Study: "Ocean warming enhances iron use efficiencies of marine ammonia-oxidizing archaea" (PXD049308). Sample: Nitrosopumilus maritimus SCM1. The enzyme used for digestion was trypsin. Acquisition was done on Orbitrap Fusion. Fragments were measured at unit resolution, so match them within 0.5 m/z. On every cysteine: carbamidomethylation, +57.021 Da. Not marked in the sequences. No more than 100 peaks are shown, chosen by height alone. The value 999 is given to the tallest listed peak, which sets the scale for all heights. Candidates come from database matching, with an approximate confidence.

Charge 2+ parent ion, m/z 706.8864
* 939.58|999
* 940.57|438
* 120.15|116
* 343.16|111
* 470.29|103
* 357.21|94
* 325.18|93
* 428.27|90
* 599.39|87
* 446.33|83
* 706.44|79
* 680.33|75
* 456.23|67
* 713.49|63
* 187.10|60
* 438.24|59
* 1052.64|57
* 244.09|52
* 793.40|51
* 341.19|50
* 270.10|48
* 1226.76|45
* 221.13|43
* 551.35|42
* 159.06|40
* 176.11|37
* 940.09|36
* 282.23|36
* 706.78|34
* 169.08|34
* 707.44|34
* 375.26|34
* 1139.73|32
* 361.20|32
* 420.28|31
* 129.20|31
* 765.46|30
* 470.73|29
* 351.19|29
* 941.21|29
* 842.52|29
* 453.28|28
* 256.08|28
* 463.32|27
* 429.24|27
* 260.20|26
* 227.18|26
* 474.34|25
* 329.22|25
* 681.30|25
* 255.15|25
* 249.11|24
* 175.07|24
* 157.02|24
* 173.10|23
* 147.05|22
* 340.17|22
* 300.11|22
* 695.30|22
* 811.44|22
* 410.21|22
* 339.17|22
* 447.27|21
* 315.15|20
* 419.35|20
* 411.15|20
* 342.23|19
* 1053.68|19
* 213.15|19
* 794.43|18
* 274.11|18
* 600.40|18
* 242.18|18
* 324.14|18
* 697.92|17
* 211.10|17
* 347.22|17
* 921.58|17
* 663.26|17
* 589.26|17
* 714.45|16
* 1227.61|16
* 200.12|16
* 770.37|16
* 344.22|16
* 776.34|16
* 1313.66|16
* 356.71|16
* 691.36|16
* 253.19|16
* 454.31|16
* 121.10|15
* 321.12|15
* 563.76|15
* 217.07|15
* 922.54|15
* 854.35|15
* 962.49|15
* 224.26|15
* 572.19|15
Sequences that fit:
- VSSSIPENPIELK	99%
Modifications: none
Share of listed intensity explained: 45%
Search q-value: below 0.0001
Protein match: UPF0284 protein Nmar_0322 (Nmar_0322, A9A434)
Residues: 184-196
Neutral mass: 1411.758 Da
Order not shown by the fragments: V1-S2, P9-E11
Peaks accounted for:
939.58,y8
343.16,b4-18
470.29,y8^2+
357.21,y6^2+
599.39,y5
446.33,a5
456.23,b5-18
713.49,y6
187.10,b2
1052.64,y9
1226.76,y11
159.06,a2
169.08,b2-18
1139.73,y10
361.20,b4
129.20,y1-18
842.52,y7
256.08,b3-18
260.20,y2
474.34,b5
147.05,y1
1053.68,y9 iso1
600.40,y5 iso1
714.45,y6 iso1
1227.61,y11 iso1